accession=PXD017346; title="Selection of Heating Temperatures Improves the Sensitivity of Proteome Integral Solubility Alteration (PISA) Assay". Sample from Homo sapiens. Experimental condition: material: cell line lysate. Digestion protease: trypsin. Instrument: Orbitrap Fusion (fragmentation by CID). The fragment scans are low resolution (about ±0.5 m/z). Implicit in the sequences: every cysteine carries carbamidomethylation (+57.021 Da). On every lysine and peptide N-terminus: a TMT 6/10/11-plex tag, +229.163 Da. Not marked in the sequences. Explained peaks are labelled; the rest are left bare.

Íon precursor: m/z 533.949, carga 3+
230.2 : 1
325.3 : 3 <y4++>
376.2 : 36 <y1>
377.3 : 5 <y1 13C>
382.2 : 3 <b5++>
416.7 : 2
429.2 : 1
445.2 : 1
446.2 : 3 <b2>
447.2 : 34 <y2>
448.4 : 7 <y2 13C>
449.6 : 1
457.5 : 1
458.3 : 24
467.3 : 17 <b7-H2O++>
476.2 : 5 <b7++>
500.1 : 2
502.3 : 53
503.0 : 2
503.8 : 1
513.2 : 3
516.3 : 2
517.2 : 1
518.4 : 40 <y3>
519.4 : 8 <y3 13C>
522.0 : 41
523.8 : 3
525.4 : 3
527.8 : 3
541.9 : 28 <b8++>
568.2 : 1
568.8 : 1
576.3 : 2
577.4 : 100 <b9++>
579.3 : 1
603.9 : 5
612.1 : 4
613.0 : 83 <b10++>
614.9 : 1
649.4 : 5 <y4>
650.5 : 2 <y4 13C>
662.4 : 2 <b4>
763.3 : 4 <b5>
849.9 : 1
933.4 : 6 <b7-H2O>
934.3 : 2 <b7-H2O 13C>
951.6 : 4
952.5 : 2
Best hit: SESETSTMAAK (0.99)
Chemical formula: C60[13C]8H116N14[15N]2O25S; Calculated mass: 1598.8227 Da; Explained intensity: 70%; Bonds covered: 7 of 10; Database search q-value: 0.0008; Organism: Homo sapiens; Observed mass: 1598.825 Da